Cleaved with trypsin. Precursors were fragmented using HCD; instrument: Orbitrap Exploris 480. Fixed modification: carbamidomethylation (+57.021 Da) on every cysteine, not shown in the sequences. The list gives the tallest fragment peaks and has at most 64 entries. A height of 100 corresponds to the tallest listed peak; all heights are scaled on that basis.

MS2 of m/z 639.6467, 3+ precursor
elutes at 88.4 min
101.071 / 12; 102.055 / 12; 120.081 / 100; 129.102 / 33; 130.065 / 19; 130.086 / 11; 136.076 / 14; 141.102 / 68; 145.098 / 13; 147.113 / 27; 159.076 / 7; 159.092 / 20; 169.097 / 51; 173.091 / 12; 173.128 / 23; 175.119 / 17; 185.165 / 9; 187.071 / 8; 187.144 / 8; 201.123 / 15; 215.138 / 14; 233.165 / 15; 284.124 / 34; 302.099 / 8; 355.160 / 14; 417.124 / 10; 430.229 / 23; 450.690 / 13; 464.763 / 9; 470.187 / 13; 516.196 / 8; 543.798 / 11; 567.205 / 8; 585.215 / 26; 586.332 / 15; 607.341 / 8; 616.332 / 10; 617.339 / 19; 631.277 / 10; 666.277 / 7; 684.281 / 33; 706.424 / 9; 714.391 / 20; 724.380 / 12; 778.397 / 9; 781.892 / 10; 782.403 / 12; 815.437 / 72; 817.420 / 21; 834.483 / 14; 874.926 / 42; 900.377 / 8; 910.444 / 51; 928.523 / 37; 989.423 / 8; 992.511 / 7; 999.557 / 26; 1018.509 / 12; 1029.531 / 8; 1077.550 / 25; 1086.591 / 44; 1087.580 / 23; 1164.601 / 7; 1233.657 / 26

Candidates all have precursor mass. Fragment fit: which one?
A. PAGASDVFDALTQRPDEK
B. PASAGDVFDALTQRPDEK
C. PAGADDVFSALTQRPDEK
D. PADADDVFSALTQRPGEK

Option D, PADADDVFSALTQRPGEK. Series b and y, matched ions: 4 for A, 4 for B, 4 for C and 24 for D.

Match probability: 99%
Fragment matches: 101.071 -> imm(Q), 102.055 -> imm(E), 120.081 -> imm(F), 129.102 -> y1-H2O, 130.086 -> y1-NH3, 141.102 -> a2, 147.113 -> y1, 159.076 -> internal SA, 169.097 -> b2, 187.071 -> internal AD, 187.144 -> internal LT-CO, 215.138 -> internal LT, 284.124 -> b3, 302.099 -> internal DAD, 355.160 -> b4, 417.124 -> internal DADD, 430.229 -> y4, 464.763 -> y8 2+, 470.187 -> b5, 543.798 -> y10 2+, 567.205 -> b6-H2O, 585.215 -> b6, 586.332 -> y5, 617.339 -> y11 2+, 666.277 -> b7-H2O, 684.281 -> b7, 714.391 -> y6, 724.380 -> y13 2+, 781.892 -> y14 2+, 815.437 -> y7, 817.420 -> y15 2+, 874.926 -> y16 2+, 900.377 -> b9-H2O, 910.444 -> y17 2+, 928.523 -> y8, 989.423 -> b10, 999.557 -> y9, 1086.591 -> y10, 1233.657 -> y11